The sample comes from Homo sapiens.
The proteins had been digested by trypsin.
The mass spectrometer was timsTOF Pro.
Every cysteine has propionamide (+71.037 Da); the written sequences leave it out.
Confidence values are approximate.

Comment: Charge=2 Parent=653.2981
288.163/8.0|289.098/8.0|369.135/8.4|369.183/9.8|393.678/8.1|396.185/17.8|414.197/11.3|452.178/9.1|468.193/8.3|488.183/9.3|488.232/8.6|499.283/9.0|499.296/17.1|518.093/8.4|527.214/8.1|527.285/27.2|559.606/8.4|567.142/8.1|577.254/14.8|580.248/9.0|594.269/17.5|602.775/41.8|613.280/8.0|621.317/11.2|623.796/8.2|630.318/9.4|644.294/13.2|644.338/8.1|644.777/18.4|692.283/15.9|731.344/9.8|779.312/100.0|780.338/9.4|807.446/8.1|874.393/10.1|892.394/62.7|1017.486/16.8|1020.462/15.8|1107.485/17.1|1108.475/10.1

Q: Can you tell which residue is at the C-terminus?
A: R, that is, arginine.

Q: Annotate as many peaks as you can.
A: y4+ (577.254), y5+ (692.283), y6+ (779.312), y7+ (892.394), y8+ (1020.462), y9+ (1107.485), y10++ (602.775), b4+ (414.197), b5+ (527.285), y7-H2O+ (874.393), y10-NH3++ (594.269), b4-H2O+ (396.185), prec-H2O++ (644.294), prec-NH3++ (644.777), internal NC (289.098)

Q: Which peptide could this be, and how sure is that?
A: TPSQLSDNNCR
Match confidence: almost certain, 99%

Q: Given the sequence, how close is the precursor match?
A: Calculated m/z: 653.2962; error: +2.9 ppm.